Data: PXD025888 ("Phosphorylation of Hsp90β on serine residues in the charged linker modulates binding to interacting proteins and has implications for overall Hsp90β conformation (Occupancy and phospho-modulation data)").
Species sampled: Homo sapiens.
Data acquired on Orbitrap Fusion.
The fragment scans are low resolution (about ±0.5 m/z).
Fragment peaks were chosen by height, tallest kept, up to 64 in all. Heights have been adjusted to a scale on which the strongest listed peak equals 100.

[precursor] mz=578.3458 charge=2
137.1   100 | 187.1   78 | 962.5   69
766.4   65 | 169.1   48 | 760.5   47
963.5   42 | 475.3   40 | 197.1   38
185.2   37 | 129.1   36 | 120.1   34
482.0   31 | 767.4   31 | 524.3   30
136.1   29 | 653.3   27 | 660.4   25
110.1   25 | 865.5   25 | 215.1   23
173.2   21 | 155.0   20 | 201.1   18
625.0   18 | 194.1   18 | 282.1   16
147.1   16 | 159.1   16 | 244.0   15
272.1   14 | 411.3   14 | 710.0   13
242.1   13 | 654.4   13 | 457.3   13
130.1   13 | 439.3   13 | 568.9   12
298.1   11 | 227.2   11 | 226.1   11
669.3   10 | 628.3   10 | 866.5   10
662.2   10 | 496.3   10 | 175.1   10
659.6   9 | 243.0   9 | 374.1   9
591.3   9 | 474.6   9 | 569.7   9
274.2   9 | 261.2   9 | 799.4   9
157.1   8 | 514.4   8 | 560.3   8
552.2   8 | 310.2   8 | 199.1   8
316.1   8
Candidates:
  GK[Label:13C(6)15N(2)]PVLELPER[Label:13C(6)15N(4)] [very strong, 99%]
Modified residues: a heavy SILAC label on K2 and a heavy SILAC label on R10
Molecular formula: C39[13C]12H88N8[15N]6O15
Theoretical neutral mass: 1154.6778 Da
Mass error: -0.7 ppm
Share of listed intensity explained: 30%
Bonds covered: 7 of 9
From protein: Helicase-like transcription factor (HLTF, Q14527)
Protein positions: 652-661
Observed mass: 1154.677 Da
Interpreted peaks:
  962.5 y8
  766.4 y6
  963.5 y8 iso1
  185.2 y1
  482.0 y8++
  767.4 y6 iso1
  524.3 y4
  653.3 y5
  865.5 y7
  194.1 b2
  411.3 y3
  654.4 y5 iso1
  866.5 y7 iso1
  274.2 b3-NH3